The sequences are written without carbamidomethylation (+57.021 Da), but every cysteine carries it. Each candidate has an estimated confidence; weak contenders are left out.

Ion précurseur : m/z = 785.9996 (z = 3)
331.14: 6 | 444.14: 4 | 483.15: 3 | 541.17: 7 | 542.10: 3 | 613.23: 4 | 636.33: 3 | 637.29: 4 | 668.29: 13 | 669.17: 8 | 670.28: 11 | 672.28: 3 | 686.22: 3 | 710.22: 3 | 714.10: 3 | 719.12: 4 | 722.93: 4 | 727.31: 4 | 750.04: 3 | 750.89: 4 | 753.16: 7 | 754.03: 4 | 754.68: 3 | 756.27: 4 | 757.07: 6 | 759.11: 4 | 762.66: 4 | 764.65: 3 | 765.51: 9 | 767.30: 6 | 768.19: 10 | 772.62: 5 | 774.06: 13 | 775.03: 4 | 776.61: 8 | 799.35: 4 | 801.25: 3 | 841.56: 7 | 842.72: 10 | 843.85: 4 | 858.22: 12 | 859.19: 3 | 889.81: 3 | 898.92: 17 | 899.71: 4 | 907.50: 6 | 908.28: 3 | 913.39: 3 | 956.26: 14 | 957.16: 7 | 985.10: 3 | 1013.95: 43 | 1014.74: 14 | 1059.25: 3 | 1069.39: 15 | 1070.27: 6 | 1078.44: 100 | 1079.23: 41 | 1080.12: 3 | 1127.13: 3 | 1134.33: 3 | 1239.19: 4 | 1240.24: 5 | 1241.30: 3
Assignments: 1078.44 = y9 | 1013.95 = y17^2+ | 898.92 = y15^2+ | 1069.39 = y18-18^2+ | 956.26 = y16^2+ | 668.29 = b12^2+ | 670.28 = y11^2+ | 841.56 = y14^2+ | 727.31 = y12^2+
Likeliest peptide: AEEDDDDLDLFGEETEEEKK
Chance of being right: 90%
Modifications: none | Elemental formula: C97H146N22O46 | Theoretical neutral mass: 2354.9762 Da | Bond coverage: 8 of 19 | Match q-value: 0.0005 | Organism: Ceratopteris richardii | Observed mass: 2354.977 Da | Order not fixed by the main ion series: A1-E3, D7-L8, L10-F11, E13-K20

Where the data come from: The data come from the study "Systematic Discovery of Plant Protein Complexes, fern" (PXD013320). Sample origin: Ceratopteris richardii. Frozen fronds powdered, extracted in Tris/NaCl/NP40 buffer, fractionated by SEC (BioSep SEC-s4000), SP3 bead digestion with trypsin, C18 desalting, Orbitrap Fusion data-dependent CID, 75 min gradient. Sample conditions: run type: fraction series; material: frond extract; extract: native extract, size exclusion chromatography. The proteins had been digested by trypsin. The instrument was Orbitrap Fusion. Low-resolution MS/MS; allow 0.5 m/z on fragment masses.